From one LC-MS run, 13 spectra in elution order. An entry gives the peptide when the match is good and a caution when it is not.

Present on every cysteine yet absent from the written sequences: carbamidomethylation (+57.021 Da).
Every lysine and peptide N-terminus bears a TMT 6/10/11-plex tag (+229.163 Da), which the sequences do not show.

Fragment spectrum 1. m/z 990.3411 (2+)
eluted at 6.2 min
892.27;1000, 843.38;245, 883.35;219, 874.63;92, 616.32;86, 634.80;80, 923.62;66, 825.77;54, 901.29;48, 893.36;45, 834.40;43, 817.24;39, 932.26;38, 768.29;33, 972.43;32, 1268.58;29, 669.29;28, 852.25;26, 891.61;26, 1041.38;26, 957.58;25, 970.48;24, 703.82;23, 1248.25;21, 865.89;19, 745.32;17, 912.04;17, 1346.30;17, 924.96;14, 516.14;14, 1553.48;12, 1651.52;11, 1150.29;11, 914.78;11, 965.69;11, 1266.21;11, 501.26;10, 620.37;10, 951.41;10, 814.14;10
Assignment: VATDERS[Phospho]AES[Phospho]S[Phospho]EDD [near certain]
Annotation: 616.32 (b4); 634.80 (b9++); 669.29 (b10-H3PO4++); 814.14 (y7-H3PO4); 874.63 (b13-H3PO4++); 883.35 (b6-H2O); 901.29 (b6); 970.48 (b7-H3PO4); 1041.38 (b8-H3PO4); 1266.21 (y10-H3PO4); 1268.58 (b9); 1553.48 (y13-H3PO4)

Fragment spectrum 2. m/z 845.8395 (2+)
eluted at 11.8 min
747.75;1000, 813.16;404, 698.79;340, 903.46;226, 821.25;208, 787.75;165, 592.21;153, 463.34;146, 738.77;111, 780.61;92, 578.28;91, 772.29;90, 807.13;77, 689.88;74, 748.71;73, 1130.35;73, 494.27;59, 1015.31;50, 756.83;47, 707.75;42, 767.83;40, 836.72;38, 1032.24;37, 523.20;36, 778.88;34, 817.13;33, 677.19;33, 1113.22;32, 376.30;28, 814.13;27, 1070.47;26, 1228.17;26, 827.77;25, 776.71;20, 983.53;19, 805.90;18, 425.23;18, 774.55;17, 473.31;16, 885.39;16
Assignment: S[Phospho]GS[Phospho]S[Phospho]PEVDSK [near certain]
Annotation: 376.30 (y1); 463.34 (y2); 523.20 (b3-H3PO4); 578.28 (y3); 677.19 (y4); 836.72 (p-H2O++); 903.46 (y6); 1015.31 (b7-H3PO4); 1070.47 (y7); 1113.22 (b7); 1130.35 (b8-H3PO4); 1228.17 (b8)

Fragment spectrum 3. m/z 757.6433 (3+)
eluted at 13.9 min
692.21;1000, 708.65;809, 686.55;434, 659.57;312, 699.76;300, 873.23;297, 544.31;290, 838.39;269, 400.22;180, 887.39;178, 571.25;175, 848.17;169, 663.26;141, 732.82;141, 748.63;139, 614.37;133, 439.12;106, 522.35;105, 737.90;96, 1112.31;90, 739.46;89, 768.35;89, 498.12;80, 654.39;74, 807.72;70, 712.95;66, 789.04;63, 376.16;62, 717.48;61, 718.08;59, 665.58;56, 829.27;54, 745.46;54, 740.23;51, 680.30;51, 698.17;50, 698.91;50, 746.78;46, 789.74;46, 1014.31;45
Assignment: ST[Phospho]PLAS[Phospho]PSPS[Phospho]PGRS[Phospho]PQR [toss-up] / S[Phospho]TPLAS[Phospho]PSPS[Phospho]PGRS[Phospho]PQR [long shot] / ST[Phospho]PLASPS[Phospho]PS[Phospho]PGRS[Phospho]PQR [long shot] / ST[Phospho]PLAS[Phospho]PS[Phospho]PSPGRS[Phospho]PQR [long shot]
Positional isomers that this scan does not fully resolve.
Annotation (top candidate): 400.22 (y3); 439.12 (y7++); 498.12 (b2); 571.25 (y9++); 614.37 (b9++ or y11-H3PO4++); 654.39 (y11-H2O++); 663.26 (y11++); 680.30 (a4); 789.74 (y14-H3PO4++); 838.39 (y15-H3PO4++); 887.39 (y15++ or b14-H3PO4++)

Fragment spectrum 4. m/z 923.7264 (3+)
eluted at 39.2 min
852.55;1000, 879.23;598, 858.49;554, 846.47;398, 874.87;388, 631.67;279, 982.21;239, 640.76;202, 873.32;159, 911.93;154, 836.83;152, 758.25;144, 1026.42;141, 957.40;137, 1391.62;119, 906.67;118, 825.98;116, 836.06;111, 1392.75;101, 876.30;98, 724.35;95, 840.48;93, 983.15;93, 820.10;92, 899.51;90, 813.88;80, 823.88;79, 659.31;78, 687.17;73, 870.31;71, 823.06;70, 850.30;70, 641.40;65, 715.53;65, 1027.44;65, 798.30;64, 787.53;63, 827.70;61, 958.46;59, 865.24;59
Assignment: ALSSAVQAS[Phospho]PTS[Phospho]PGGSPSS[Phospho]PSSGQR [toss-up] / ALSSAVQAS[Phospho]PTSPGGS[Phospho]PSS[Phospho]PSSGQR [long shot] / ALSSAVQASPTS[Phospho]PGGS[Phospho]PSS[Phospho]PSSGQR [long shot]
Positional isomers that this scan does not fully resolve.
Annotation (top candidate): 631.67 (y13-H2O++); 640.76 (y13++); 659.31 (b5); 724.35 (y14++); 758.25 (b6); 798.30 (y7); 823.06 (y16++); 906.67 (y17++); 957.40 (b8); 958.46 (b8 M+1); 982.21 (y9); 983.15 (y9 M+1); 1026.42 (b9-H3PO4); 1027.44 (b9-H3PO4 M+1); 1391.62 (b12-H3PO4); 1392.75 (b12-H3PO4 M+1)

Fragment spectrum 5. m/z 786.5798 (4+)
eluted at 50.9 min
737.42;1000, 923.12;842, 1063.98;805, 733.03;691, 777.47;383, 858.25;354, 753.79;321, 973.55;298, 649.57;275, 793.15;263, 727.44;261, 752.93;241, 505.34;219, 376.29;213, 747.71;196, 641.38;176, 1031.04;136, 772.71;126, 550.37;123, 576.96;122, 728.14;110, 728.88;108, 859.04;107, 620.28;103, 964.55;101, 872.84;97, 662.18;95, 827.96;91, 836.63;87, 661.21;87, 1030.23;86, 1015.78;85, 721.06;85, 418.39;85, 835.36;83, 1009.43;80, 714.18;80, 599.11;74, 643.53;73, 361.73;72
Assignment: QQHVISTEEGDMMETNS[Phospho]T[Phospho]DDEK as its M+1 isotope [likely] / QQHVISTEEGDMMET[Phospho]NS[Phospho]TDDEK as its M+1 isotope [long shot] / QQHVISTEEGDMMET[Phospho]NST[Phospho]DDEK as its M+1 isotope [long shot]
Positional isomers that this scan does not fully resolve.
Annotation (top candidate): 361.73 (b4++); 376.29 (y1); 418.39 (b5++); 505.34 (y2); 550.37 (y7-H3PO4++); 576.96 (b8++); 599.11 (y7++); 620.28 (y3); 641.38 (b9++); 714.18 (y9++); 727.44 (b11++); 793.15 (b12++); 835.36 (b5); 858.25 (b13++); 923.12 (b14++); 964.55 (b15-H2O++); 973.55 (b15++)

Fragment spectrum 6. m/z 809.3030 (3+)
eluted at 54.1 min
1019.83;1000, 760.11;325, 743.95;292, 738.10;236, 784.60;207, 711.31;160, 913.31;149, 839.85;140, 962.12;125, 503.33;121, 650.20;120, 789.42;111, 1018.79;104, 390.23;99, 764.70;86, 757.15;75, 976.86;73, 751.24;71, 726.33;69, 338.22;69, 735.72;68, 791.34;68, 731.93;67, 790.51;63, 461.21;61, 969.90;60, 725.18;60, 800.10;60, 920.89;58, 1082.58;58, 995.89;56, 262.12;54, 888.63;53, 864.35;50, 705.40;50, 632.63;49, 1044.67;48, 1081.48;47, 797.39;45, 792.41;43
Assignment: INS[Phospho]S[Phospho]GESGDES[Phospho]DEFLQSR [long shot] / INS[Phospho]SGES[Phospho]GDES[Phospho]DEFLQSR [long shot] / INSS[Phospho]GES[Phospho]GDES[Phospho]DEFLQSR [long shot] / INS[Phospho]S[Phospho]GES[Phospho]GDESDEFLQSR [long shot]
Positional isomers that this scan does not fully resolve.
Annotation (top candidate): 262.12 (y2); 390.23 (y3); 503.33 (y4); 650.20 (y5); 791.34 (b4); 792.41 (b4 M+1); 839.85 (b13-H3PO4++); 913.31 (b14-H3PO4++); 962.12 (b14++); 969.90 (b15-H3PO4++); 1018.79 (b15++)

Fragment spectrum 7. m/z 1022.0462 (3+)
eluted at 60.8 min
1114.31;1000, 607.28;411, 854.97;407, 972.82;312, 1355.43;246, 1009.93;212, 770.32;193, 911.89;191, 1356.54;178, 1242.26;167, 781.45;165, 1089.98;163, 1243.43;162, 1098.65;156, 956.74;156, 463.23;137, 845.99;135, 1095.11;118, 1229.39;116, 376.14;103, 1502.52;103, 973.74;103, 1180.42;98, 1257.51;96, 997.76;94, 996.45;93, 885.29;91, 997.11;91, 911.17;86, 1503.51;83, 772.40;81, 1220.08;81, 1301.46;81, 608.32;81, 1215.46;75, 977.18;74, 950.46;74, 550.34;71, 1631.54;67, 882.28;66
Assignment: DS[Phospho]GS[Phospho]DEDFLM[Oxidation]EDDDDSDYGSSK as its M+1 isotope [near certain]
Annotation: 376.14 (y1); 463.23 (y2); 550.34 (y3); 607.28 (y4); 608.32 (y4 M+1); 770.32 (y5); 772.40 (y12-H2O++); 781.45 (y12++); 845.99 (y13-H2O++); 854.97 (y13++); 885.29 (y6); 911.17 (y14++); 997.76 (b15-H3PO4++); 1089.98 (b16++); 1095.11 (b7); 1098.65 (b17-H3PO4++ or y17-NH3++); 1220.08 (b18-H2O++); 1242.26 (b8); 1243.43 (b8 M+1); 1257.51 (b19++ or b9-H3PO4); 1355.43 (b9); 1356.54 (b9 M+1); 1502.52 (b10); 1503.51 (b10 M+1); 1631.54 (b11)

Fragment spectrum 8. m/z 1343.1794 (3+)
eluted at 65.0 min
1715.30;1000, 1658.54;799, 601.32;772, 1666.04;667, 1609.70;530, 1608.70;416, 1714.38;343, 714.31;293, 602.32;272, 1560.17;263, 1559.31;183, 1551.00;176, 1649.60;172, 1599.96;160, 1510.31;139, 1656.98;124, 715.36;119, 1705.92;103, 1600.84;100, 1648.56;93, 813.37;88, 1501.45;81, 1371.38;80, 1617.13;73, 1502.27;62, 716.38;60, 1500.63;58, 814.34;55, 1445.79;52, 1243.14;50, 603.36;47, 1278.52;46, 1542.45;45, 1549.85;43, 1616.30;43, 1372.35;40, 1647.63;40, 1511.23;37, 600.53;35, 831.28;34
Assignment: EVEEDS[Phospho]EDEEM[Oxidation]S[Phospho]EDEEDDSS[Phospho]GEEVVIPQK [long shot] / EVEEDS[Phospho]EDEEM[Oxidation]SEDEEDDS[Phospho]S[Phospho]GEEVVIPQK [long shot] / EVEEDS[Phospho]EDEEM[Oxidation]S[Phospho]EDEEDDS[Phospho]SGEEVVIPQK [long shot]
Positional isomers that this scan does not fully resolve.
Annotation (top candidate): 601.32 (y3); 602.32 (y3 M+1); 714.31 (y4); 715.36 (y4 M+1); 813.37 (y5); 814.34 (y5 M+1); 831.28 (b5); 1371.38 (b9); 1372.35 (b9 M+1); 1500.63 (b10); 1559.31 (b24-H3PO4++); 1608.70 (b25-H3PO4++); 1648.56 (b25-H2O++); 1656.98 (y25++); 1714.38 (b26++)

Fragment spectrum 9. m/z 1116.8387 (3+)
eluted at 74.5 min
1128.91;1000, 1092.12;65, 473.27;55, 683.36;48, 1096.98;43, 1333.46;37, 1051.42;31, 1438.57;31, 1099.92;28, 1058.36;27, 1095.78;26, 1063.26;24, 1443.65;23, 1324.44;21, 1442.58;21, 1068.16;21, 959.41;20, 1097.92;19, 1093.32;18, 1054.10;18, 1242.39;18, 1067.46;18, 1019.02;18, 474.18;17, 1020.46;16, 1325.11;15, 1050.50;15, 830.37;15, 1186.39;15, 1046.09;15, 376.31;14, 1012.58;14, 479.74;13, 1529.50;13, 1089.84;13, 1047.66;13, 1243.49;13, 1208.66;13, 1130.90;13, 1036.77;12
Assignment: EEEEDS[Phospho]TIEASDQVSDDTVEM[Oxidation]PLPK as its M+1 isotope [toss-up] / EEEEDST[Phospho]IEASDQVSDDTVEM[Oxidation]PLPK as its M+1 isotope [long shot] / EEEEDSTIEAS[Phospho]DQVSDDTVEM[Oxidation]PLPK as its M+1 isotope [long shot] / EEEEDS[Phospho]TIEASDQ[Deamidated]VSDDTVEM[Oxidation]PLPK [long shot]
Annotation (top candidate): 473.27 (y2); 474.18 (y2 M+1); 683.36 (y4); 1242.39 (b8); 1243.49 (b8 M+1); 1333.46 (b21++); 1438.57 (b23++); 1442.58 (b10); 1443.65 (b10 M+1); 1529.50 (b11)

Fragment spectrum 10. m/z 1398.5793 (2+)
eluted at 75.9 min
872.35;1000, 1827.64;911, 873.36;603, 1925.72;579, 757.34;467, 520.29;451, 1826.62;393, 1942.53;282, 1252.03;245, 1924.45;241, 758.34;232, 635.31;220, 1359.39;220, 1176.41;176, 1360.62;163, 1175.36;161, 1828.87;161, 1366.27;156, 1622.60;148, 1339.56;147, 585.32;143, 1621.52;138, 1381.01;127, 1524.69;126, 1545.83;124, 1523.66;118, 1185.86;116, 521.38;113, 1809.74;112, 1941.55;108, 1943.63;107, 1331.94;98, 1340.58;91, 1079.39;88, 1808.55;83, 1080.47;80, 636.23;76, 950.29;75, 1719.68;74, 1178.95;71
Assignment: ILEGDN[Deamidated]GMDS[Phospho]DMEEEADDGSK [very likely]
Annotation: 520.29 (y3); 521.38 (y3 M+1); 585.32 (b3); 635.31 (y4); 636.23 (y4 M+1); 757.34 (b5); 758.34 (b5 M+1); 872.35 (b6); 873.36 (b6 M+1); 950.29 (y7); 1079.39 (y8); 1175.36 (b9); 1178.95 (y20-H3PO4++); 1339.56 (y10); 1340.58 (y10 M+1); 1359.39 (b11-H3PO4); 1523.66 (y12-H3PO4); 1524.69 (y12-H3PO4 M+1); 1621.52 (y12); 1622.60 (y12 M+1); 1719.68 (y13-NH3); 1826.62 (y15-H3PO4); 1941.55 (y16-H3PO4)

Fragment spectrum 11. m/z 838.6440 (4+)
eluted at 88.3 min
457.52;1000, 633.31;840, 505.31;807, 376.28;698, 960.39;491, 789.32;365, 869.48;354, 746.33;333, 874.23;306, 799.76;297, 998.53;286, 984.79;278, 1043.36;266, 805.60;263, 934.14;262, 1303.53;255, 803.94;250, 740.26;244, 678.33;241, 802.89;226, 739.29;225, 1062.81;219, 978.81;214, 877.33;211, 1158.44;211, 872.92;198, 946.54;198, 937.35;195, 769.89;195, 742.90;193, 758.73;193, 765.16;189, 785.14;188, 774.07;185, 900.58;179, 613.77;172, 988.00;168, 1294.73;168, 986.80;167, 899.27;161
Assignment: VQPPPET[Phospho]PAEEEMETETEAEALQEK as its M+1 isotope [near certain]
Annotation: 376.28 (y1); 457.52 (b2); 505.31 (y2); 633.31 (y3); 739.29 (y11++); 746.33 (y4); 758.73 (b12-H3PO4++); 803.94 (y12++); 869.48 (y13++); 872.92 (b13++); 877.33 (b6); 934.14 (y14++); 937.35 (b14++); 946.54 (y6); 960.39 (b7-H3PO4); 988.00 (b15++); 998.53 (y15++); 1062.81 (y16++); 1158.44 (b18-H2O++); 1303.53 (b21++)

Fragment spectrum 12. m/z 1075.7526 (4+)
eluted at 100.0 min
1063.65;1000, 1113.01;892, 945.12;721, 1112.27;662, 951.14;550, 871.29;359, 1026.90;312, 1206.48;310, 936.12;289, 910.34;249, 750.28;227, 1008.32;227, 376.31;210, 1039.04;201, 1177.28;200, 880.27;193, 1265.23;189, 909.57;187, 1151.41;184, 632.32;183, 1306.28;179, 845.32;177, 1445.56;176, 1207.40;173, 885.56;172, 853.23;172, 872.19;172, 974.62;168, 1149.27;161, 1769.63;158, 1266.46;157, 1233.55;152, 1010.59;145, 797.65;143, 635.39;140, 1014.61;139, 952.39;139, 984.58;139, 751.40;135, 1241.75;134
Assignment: EGESPAAGPPPQELVEEEPS[Phospho]APPTLLEEETEDGSDK as its M+1 isotope [long shot] / EGES[Phospho]PAAGPPPQELVEEEPSAPPTLLEEETEDGSDK as its M+1 isotope [long shot] / EGESPAAGPPPQELVEEEPSAPPTLLEEET[Phospho]EDGSDK as its M+1 isotope [long shot] / EGESPAAGPPPQELVEEEPSAPPT[Phospho]LLEEETEDGSDK as its M+1 isotope [long shot]
Positional isomers that this scan does not fully resolve.
Annotation (top candidate): 376.31 (y1); 632.32 (b4); 635.39 (y4); 750.28 (y5); 751.40 (y5 M+1); 797.65 (y12++); 871.29 (b7); 872.19 (b7 M+1); 909.57 (b16++); 910.34 (b8-H2O); 945.12 (y15++); 1063.65 (y18-H3PO4++); 1112.27 (y18++); 1177.28 (y19++); 1206.48 (b21++); 1241.75 (y20++); 1306.28 (y21++)

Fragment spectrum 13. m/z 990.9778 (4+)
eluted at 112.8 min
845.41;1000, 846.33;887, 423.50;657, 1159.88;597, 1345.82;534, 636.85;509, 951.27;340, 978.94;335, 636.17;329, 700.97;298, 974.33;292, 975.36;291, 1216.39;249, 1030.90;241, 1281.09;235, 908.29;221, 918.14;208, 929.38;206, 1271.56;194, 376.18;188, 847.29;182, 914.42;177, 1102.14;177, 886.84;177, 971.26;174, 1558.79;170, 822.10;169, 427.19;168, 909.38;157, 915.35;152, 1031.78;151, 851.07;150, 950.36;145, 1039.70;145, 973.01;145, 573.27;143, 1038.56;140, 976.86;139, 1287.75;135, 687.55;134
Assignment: ETINNLDTS[Phospho]SSDFTILQEIEEPSLEPENEK as its M+1 isotope [long shot] / ETINNLDTSSS[Phospho]DFTILQEIEEPSLEPENEK as its M+1 isotope [long shot] / ETINNLDTSS[Phospho]SDFTILQEIEEPSLEPENEK as its M+1 isotope [long shot] / ETINNLDT[Phospho]SSSDFTILQEIEEPSLEPENEK as its M+1 isotope [long shot]
Positional isomers that this scan does not fully resolve.
Annotation (top candidate): 376.18 (y1); 423.50 (y5++); 573.27 (b3); 636.17 (y9++); 700.97 (y10++); 822.10 (y12++); 845.41 (y5); 886.84 (y13++); 914.42 (b6); 950.36 (y14++); 974.33 (y6 or b15++); 1030.90 (b16++); 1159.88 (b18++); 1216.39 (b19++); 1271.56 (y9); 1281.09 (b20++)

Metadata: Species sampled: Homo sapiens. Sample conditions: strain: HEK293T; material: cells; extract: phosphopeptide enrichment (Fe-NTA); fraction: 2. Enzyme used for proteolysis: trypsin. Acquisition details: instrument Orbitrap Fusion Lumos, fragmentation CID. MS2 resolution: low (0.5 m/z tolerance).